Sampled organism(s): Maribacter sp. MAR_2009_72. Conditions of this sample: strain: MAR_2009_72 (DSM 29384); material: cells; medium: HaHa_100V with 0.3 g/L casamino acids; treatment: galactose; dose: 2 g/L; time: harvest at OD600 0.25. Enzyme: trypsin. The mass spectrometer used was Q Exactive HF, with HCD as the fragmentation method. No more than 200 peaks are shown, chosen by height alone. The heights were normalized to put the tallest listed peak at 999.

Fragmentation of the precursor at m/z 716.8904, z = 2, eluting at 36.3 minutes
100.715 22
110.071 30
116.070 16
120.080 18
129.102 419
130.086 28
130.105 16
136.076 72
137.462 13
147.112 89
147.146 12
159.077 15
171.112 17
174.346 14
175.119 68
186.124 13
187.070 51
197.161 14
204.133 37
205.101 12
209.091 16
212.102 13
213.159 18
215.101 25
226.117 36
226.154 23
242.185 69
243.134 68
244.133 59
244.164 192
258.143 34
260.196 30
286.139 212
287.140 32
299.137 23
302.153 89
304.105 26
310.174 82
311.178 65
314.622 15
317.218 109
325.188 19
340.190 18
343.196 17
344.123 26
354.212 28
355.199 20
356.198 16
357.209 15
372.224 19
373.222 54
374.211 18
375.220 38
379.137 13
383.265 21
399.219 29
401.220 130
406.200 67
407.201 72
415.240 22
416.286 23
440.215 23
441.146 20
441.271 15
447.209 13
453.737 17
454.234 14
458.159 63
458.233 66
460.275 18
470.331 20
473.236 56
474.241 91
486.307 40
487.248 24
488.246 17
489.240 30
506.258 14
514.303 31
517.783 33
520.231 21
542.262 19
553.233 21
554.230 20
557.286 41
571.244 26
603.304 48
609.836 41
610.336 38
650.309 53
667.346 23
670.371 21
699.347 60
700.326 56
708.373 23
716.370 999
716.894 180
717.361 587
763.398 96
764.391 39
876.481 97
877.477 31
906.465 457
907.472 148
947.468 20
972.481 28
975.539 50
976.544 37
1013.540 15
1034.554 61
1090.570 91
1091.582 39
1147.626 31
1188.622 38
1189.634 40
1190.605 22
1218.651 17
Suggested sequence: VDKDVILYDQPK
Probability: 0.99
Alternative assignments: none found
Chemical formula: C65H105N15O21
Theoretical neutral mass: 1431.7609 Da
Matched intensity: 25%
Peak identities: y1-H2O (129.102) | y1-NH3 (130.086) | y1-H2O iso1 (130.105) | imm. Y (136.076) | y1 (147.112) | b2 (215.101) | y2-H2O (226.154) | y2 (244.164) | b3-H2O (325.188) | b3 (343.196) | y3-H2O (354.212) | y3-NH3 (355.199) | y3 (372.224) | b4-H2O (440.215) | internal DVIL (441.271) | b4 (458.233) | y4 (487.248) | b5 (557.286) | y10++ (609.836) | y10++ iso1 (610.336) | y5 (650.309) | y11++ (667.346) | b6 (670.371) | p-NH3++ (708.373) | y6 (763.398) | y7 (876.481) | y7 iso1 (877.477) | y8 (975.539) | y8 iso1 (976.544) | y9 (1090.570) | y9 iso1 (1091.582) | y10 (1218.651)